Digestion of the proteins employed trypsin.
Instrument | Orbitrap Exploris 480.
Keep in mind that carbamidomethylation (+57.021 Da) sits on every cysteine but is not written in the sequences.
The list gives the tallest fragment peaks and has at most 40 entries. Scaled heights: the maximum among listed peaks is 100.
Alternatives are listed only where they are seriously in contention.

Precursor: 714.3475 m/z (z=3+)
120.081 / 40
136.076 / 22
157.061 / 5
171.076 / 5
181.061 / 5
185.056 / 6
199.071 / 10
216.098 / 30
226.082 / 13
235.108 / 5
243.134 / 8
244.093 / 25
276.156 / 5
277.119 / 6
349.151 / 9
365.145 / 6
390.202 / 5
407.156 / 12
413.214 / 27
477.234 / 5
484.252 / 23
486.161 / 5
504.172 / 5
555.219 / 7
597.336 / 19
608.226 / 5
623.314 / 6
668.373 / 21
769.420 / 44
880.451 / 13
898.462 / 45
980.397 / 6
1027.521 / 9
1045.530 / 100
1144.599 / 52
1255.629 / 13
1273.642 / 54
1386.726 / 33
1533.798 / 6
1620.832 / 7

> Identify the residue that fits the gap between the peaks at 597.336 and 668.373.
Difference 71.037, in line with alanine (A) (residue mass 71.037).

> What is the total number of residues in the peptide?
18 residues.

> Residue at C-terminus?
K, that is, lysine.

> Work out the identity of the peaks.
ion	m/z
y2+ +EK	276.156
y3+ +H	413.214
y4+ +A	484.252
y5+ +L	597.336
y6+ +A	668.373
y7+ +T	769.420
y8+ +E	898.462
y9+ +F	1045.530
y10+ +V	1144.599
y11+ +E	1273.642
y12+ +L	1386.726
y13+ +F	1533.798
y14+ +S	1620.832
b2+ +NE	244.093
b3+ +Y	407.156
b5+ +NS	608.226
y8-H2O+	880.451
y9-H2O+	1027.521
y11-H2O+	1255.629
b2-H2O+	226.082
b4-NH3+	504.172
b8-NH3+	980.397
a2+	216.098
internal-SF	235.108
internal-LE	243.134
internal-FE	277.119
internal-NSF	349.151
internal-YNS	365.145
internal-FLE	390.202
internal-SFLE	477.234
imm. F	120.081
imm. Y	136.076

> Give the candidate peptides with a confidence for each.
NEYNSFLEVFETALAHEK (0.99)

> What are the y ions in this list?
y2, y3, y4, y5, y6, y7, y8, y9, y10, y11, y12, y13 and y14.

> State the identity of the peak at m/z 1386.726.
The annotation at m/z 1386.726 is y12+, which stands for the last 12 residues (LEVFETALAHEK), charge 1+.

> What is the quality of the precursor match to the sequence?
Since the calculated m/z is 714.3444, the error works out to +4.4 ppm.